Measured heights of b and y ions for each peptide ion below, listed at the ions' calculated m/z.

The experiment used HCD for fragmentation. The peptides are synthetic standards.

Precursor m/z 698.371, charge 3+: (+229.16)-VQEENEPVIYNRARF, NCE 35
166.086 [8] y_1, 322.187 [4] y_2, 329.239 [42] b_1, 393.224 [8] y_3, 457.297 [29] b_2, 470.262 [4] y_7++,
519.796 [4] y_8++, 568.322 [100] y_9++, 586.340 [38] b_3, 632.844 [4] y_10++, 663.369 [4] y_5, 689.865 [38] y_11++,
715.382 [50] b_4, 754.386 [17] y_12++, 818.908 [8] y_13++, 826.432 [4] y_6, 829.425 [46] b_5, 850.944 [4] b_12++,
882.937 [17] y_14++, 958.468 [75] b_6, 1135.637 [8] y_9, 1154.589 [8] b_8

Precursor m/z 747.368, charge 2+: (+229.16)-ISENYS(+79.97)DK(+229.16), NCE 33
343.254 [47] b_1, 376.276 [100] y_1, 430.286 [13] b_2, 491.303 [32] y_2, 559.329 [25] b_3, 673.372 [22] b_4,
836.435 [14] b_5, 1118.460 [11] b_7

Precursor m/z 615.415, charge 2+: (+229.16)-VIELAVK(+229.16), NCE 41
329.239 [100] b_1, 330.236 [12] y_4++, 376.276 [76] y_1, 442.323 [39] b_2, 475.344 [45] y_2, 546.381 [48] y_3,
571.365 [95] b_3, 659.465 [33] y_4, 684.449 [49] b_4, 755.486 [55] b_5, 788.508 [26] y_5, 854.555 [15] b_6,
901.592 [30] y_6

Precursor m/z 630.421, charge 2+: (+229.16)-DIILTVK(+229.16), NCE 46
345.197 [100] b_1, 376.276 [23] y_1, 458.281 [51] b_2, 475.344 [11] y_2, 571.365 [34] b_3, 576.392 [11] y_3,
684.449 [12] b_4, 689.476 [8] y_4, 785.497 [4] b_5, 802.560 [3] y_5

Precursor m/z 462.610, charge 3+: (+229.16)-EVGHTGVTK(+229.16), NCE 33
326.684 [68] b_4++, 359.213 [7] b_1, 376.276 [39] y_1, 377.208 [37] b_5++, 405.719 [29] b_6++, 455.253 [12] b_7++,
458.281 [14] b_2, 477.323 [100] y_2, 514.309 [6] y_8++, 515.303 [67] b_3, 576.392 [17] y_3, 633.413 [72] y_4,
652.362 [24] b_4, 734.461 [33] y_5

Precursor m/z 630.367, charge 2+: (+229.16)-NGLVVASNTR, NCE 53
175.119 [53] y_1, 276.167 [13] y_2, 344.213 [39] b_1, 390.210 [5] y_3, 401.235 [82] b_2, 477.242 [5] y_4,
514.319 [100] b_3, 548.279 [5] y_5, 613.387 [48] b_4, 647.347 [3] y_6, 712.456 [11] b_5, 746.416 [2] y_7,
783.493 [2] b_6

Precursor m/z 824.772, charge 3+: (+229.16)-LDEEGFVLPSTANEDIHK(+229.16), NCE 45
257.171 [14] y_2++, 313.713 [1] y_3++, 343.254 [19] b_1, 376.276 [63] y_1, 458.281 [46] b_2, 513.335 [42] y_2,
587.324 [29] b_3, 626.419 [13] y_3, 716.366 [33] b_4, 741.446 [6] y_4, 773.388 [100] b_5, 870.488 [2] y_5,
920.456 [58] b_6, 984.531 [2] y_6, 1019.525 [16] b_7, 1055.568 [1] y_7, 1132.609 [4] b_8